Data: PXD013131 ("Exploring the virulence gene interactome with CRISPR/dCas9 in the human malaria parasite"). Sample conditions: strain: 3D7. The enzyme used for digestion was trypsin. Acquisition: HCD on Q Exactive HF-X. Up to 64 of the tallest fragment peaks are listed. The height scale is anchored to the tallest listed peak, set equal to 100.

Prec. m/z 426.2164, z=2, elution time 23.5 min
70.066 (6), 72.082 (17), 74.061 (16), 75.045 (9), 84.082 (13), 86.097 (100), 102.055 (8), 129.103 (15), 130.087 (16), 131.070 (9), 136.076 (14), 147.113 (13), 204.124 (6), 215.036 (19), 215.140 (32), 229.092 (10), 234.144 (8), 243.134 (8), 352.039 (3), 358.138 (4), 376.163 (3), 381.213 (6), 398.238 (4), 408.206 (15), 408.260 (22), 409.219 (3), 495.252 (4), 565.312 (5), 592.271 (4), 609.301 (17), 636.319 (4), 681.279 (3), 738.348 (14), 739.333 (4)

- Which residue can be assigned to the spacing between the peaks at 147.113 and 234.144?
  For a gap of 87.031, the match is serine (S), with residue mass 87.032.

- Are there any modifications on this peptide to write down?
  No.

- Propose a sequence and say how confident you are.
  LENNFSK, 0.99

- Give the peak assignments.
  - 147.113: y1 +K
- 234.144: y2 +S
- 381.213: y3 +F
- 495.252: y4 +N
- 609.301: y5 +N
- 738.348: y6 +E
- 243.134: b2 +LE
- 129.103: y1-H2O
- 130.087: y1-NH3
- 592.271: y5-NH3
- 215.140: a2
- 229.092: internal NN
- 358.138: internal ENN
- 376.163: internal NNF
- 84.082: imm. K-NH3
- 86.097: imm. L/I
- 102.055: imm. E

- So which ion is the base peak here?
  The signal at m/z 86.097 is annotated imm. L/I: the immonium ion of leucine or isoleucine.